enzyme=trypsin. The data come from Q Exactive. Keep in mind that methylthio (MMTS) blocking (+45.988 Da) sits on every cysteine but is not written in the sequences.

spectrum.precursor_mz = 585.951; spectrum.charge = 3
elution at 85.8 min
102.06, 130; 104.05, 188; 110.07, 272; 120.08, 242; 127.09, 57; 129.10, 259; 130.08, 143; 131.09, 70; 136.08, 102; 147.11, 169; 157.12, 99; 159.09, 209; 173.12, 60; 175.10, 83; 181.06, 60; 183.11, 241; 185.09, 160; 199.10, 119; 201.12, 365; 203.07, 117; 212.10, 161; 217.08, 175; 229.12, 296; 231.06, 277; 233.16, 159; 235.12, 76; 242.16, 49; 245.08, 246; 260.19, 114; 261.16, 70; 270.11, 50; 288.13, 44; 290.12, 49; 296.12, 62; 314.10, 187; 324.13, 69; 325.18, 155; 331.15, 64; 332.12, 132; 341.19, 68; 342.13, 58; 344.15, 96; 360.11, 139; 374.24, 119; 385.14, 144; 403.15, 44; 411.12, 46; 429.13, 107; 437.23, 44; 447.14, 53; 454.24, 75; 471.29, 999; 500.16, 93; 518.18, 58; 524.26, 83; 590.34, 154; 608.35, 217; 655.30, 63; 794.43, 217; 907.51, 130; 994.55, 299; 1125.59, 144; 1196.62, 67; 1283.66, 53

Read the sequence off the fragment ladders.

The precursor has m/z 585.951 and charge 3+, which gives a neutral mass of 1754.831 Da.

y ions: C-terminus first, starting mass water plus a proton (19.018):
y1 147.11: +128.09 = K
y2 260.19: +113.08 = L/I
y3 374.24: +114.05 = N
y4 471.29: +97.05 = P
y5 608.35: +137.06 = H
y6 794.43: +186.08 = W
y7 907.51: +113.08 = L/I
y8 994.55: +87.04 = S
y9 1125.59: +131.04 = M
y10 1196.62: +71.03 = A
y11 1283.66: +87.04 = S
MH+ - last y ion: 472.18 = a gap that this step does not resolve

Series: b; read from: N-terminus; start: a proton (1.007):
b2 229.12: +228.11 = tentatively D + L/I, or E + V, or M + P, order unknown
b3 344.15: +115.03 = D

The complement of y 1283.66 lies 129.04 from b 344.15: E

What the steps support is [228.11]DESAMSLWHPNLK; they leave the rest open. L = Leu or Ile.

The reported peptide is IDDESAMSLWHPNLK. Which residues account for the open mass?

ID weighs 228.111, for the gap of 228.11.
The whole peptide comes to 1754.830 Da, against 1754.831 measured.

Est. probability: 99%
Peak assignments: E immonium at 102.06; M immonium at 104.05; H immonium at 110.07; y1-H2O at 129.10; y1 at 147.11; a2 at 201.12; internal-PN at 212.10; internal-ES at 217.08; b2 at 229.12; internal-DD at 231.06; internal-DE at 245.08; y2 at 260.19; b3 at 344.15; y3 at 374.24; internal-LWH at 437.23; y4 at 471.29; internal-SLWH at 524.26; y5 at 608.35; y6 at 794.43; y7 at 907.51; y8 at 994.55; y9 at 1125.59; y10 at 1196.62; y11 at 1283.66